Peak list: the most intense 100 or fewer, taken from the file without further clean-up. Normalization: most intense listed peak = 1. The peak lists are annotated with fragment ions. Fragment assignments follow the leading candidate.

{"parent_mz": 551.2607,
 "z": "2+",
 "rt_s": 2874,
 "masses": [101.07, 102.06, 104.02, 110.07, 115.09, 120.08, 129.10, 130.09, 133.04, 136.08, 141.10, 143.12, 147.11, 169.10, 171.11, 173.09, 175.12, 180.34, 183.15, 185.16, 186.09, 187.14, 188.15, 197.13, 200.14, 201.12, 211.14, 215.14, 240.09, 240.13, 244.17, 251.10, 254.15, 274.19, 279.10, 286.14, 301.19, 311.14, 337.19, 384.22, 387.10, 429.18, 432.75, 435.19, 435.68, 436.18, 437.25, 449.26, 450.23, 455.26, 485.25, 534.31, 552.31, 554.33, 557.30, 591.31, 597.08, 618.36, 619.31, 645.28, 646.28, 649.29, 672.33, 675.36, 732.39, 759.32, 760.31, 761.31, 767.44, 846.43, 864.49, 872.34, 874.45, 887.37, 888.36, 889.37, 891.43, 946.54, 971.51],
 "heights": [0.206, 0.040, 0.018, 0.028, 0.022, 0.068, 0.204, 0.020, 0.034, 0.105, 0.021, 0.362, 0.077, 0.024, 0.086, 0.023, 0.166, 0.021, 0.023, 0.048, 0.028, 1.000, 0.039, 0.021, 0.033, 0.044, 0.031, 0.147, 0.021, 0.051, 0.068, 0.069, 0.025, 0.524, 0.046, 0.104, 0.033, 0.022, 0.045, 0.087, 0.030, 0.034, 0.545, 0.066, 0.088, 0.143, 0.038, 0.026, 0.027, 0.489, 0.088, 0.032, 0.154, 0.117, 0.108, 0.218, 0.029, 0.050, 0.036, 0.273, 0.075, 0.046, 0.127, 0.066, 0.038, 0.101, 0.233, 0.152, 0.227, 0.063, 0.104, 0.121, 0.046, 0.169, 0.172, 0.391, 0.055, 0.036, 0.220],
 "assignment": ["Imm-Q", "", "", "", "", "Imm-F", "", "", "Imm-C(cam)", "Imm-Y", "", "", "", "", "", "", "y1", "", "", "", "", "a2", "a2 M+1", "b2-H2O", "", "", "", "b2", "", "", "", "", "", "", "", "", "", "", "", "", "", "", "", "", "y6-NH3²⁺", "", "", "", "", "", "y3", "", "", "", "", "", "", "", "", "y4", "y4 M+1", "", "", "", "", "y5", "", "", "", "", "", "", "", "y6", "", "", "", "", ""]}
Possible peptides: {"TLQNC[Carbamidomethyl]FYR": "98%"}
Molecular formula: C48H72N14O14S | Error: -0.4 ppm | Precursor neutral mass: 1100.507 Da | Order not fixed by the main ion series: T1-L2, F6-Y7
Probable co-eluting peptide: AVDYVVPGPGK, 2+, precursor 551.30. Ions: 147.11 y1; 171.11 b2; 286.14 b3; 301.19 y3; 455.26 y5; 554.33 y6

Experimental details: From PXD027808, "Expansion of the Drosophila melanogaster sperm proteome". The sample derives from Drosophila melanogaster. Sample details: strain: w1118; material: sperm from seminal vesicles; time: 7 days old; medium: cornmeal medium. Digestion of the proteins employed trypsin. Data acquired on Q Exactive.